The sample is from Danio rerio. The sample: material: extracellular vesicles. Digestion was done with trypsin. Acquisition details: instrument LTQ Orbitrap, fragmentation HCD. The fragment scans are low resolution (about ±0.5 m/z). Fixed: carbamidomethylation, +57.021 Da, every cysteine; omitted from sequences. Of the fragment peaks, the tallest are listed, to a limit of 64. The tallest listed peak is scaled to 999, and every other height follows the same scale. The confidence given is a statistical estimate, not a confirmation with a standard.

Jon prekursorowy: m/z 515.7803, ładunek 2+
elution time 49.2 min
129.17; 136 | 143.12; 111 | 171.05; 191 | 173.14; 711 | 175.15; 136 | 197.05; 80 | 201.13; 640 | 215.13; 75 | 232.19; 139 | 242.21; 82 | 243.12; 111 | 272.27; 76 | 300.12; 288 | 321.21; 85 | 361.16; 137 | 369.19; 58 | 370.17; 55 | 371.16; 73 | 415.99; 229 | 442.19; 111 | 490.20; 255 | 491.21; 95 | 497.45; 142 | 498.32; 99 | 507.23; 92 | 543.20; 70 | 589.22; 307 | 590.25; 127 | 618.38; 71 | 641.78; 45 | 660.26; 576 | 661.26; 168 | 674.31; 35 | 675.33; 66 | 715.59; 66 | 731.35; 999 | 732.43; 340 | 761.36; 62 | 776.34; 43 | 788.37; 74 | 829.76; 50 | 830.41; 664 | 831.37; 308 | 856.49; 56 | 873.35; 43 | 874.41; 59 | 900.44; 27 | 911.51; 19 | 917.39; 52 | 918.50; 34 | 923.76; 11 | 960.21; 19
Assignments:
mz,ion
173.14,a2
175.15,y1
201.13,b2
215.13,y2-NH3
232.19,y2
272.27,a3
300.12,b3
361.16,y3
371.16,b4
415.99,y8(2+)
442.19,b5
490.20,y4
491.21,y4 M+1
589.22,y5
590.25,y5 M+1
660.26,y6
661.26,y6 M+1
731.35,y7
732.43,y7 M+1
830.41,y8
831.37,y8 M+1
856.49,b9
Putative IDs:
  SIVAAVEEGR (99%)
Modified residues: none | Monoisotopic mass: 1029.5455 Da | Backbone bonds with an ion: 8 of 9 | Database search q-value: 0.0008 | Specificity: one end was not made by the enzyme | Order not shown by the fragments: S1-I2